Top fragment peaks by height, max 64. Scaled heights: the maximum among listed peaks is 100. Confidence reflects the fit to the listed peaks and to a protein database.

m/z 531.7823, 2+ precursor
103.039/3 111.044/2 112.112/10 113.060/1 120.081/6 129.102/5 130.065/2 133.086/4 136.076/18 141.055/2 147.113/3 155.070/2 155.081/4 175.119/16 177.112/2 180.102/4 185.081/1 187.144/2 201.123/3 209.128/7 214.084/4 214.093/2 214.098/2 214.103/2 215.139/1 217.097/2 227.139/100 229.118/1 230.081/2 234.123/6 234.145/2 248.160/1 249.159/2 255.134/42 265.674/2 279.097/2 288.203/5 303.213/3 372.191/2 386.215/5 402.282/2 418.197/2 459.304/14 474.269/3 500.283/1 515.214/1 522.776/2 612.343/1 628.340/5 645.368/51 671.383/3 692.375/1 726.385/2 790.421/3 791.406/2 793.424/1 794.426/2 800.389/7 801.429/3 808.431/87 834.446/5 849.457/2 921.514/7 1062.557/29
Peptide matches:
  (+26.02)-DLYDAGVKR: favoured, 75%
Annotated peaks: immonium Y 136.076; y1 175.119; a2 227.139; b2 255.134; y5++ 265.674; internal-YD 279.097; y2 303.213; y3 402.282; b3 418.197; y4 459.304; b4-H2O 515.214; p-H2O++ 522.776; y6-NH3 628.340; y6 645.368; y7-H2O 790.421; y7-NH3 791.406; y7 808.431; y8 921.514; p 1062.557

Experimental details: Organism of origin: Homo sapiens. Recorded for this sample: strain: U2OS; material: cell lysate pull-down (bound fraction); extract: nanotrap immunoprecipitation. enzyme=trypsin. Instrument of acquisition: Q Exactive HF. Where isotope peaks gave a fragment's charge, it was converted to its singly charged m/z.